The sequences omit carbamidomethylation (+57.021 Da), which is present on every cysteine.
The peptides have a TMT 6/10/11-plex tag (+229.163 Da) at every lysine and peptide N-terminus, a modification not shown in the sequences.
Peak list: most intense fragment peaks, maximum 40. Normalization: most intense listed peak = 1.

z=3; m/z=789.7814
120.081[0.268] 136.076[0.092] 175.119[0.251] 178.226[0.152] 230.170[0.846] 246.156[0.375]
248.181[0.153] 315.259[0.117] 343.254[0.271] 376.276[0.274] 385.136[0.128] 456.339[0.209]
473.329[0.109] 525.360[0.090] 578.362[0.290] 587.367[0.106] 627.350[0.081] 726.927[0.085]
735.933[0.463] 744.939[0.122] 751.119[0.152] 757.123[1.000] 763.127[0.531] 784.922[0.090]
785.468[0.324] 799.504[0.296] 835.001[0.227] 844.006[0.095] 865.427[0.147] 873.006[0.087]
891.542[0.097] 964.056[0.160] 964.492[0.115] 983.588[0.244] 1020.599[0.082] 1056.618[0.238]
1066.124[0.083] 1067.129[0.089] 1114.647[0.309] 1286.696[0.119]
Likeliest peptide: LLS[Phospho]TKGDSLDVVLLEAR (prob. 0.98)
PTMs: phosphorylation on S3; Chemical formula: C96[13C]8H182N23[15N]2O34P; Mass error: -0.2 ppm; Explained intensity: 64%
Explained peaks: 175.12 = y1, 246.16 = y2, 799.50 = y7, 1114.65 = y10, 1286.70 = y12, 873.01 = y14^2+, 343.25 = b1, 456.34 = b2, 627.35 = b7^2+, 784.92 = b10^2+, 964.06 = y16-H3PO4^2+, 525.36 = b3-H3PO4, 578.36 = b7-H3PO4^2+, 735.93 = b10-H3PO4^2+, 785.47 = b11-H3PO4^2+, 835.00 = b12-H3PO4^2+, 891.54 = b13-H3PO4^2+, 315.26 = a1, 757.12 = precursor-H3PO4^3+, 230.17 = whole tag

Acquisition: Sample organism: Mus musculus. Phosphoproteomic comparison of IRE1 knockout mouse embryonic fibroblasts with knockout cells re-expressing HA-tagged IRE1, grown in 25 mM glucose medium. Biological replicates of both genotypes were TMT-labelled, pooled and analysed in a single multiplexed run after phosphopeptide enrichment. Sample details: strain: mouse embryonic fibroblasts; material: cells; medium: 25 mM glucose medium; extract: Fe-NTA phosphopeptide enrichment; mixed genotypes: IRE1 knockout and IRE1 knockout with IRE1-HA re-expression. The peptides come from proteins digested with trypsin. Spectra were acquired by HCD fragmentation; the instrument was Orbitrap Fusion Lumos.